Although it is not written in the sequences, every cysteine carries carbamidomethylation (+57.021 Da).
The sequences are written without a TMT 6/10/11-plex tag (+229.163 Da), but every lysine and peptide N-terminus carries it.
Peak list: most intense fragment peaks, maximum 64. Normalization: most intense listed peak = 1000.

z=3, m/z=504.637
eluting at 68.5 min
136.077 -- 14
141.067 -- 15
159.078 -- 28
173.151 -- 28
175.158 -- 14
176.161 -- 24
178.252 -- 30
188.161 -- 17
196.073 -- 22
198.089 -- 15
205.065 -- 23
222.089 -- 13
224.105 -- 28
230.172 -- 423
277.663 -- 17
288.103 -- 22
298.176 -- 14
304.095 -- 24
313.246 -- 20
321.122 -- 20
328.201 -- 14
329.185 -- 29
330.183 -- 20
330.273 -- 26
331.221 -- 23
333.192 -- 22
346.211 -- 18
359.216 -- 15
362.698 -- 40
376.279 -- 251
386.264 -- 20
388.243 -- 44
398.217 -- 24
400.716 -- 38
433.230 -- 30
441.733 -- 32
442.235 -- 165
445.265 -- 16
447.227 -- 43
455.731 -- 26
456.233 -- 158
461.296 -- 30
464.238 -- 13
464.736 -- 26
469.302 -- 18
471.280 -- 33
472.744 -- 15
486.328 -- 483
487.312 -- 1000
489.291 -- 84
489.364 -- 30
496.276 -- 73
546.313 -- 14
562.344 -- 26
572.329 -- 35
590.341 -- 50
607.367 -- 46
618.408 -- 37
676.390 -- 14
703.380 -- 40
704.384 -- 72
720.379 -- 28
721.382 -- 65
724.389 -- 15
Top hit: EHVEAVELK (good, 90%)
Formula: C62[13C]8H116N14[15N]2O20
Theoretical neutral mass: 1510.8761 Da
Share of listed intensity explained: 23%
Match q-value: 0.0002
Source protein: FAD-dependent pyridine nucleotide-disulphide oxidoreductase (Dhaf_0883, B8FX60)
Protein positions: 213-221
Measured neutral mass: 1510.889 Da
Fragment ions: whole tag 230.17; b3^2 298.18; a1 331.22; b1 359.22; b4^2 362.70; y1 376.28; b5^2 398.22; y2 489.36; b2 496.28; y3 618.41; b4 724.39

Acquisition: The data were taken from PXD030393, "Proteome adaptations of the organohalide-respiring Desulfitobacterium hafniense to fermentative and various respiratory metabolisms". This sample is of Desulfitobacterium hafniense DCB-2 origin. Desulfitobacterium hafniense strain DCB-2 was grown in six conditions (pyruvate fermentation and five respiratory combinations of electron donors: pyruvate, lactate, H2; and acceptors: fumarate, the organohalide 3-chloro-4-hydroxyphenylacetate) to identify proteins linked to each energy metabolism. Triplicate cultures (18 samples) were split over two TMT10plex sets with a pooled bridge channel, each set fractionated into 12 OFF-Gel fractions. Recorded for this sample: strain: DCB-2; material: cells; extract: OFF-Gel peptide fraction; fraction: 02. The digestion used trypsin. Tandem mass spectra were obtained on Orbitrap Fusion Lumos by means of HCD fragmentation.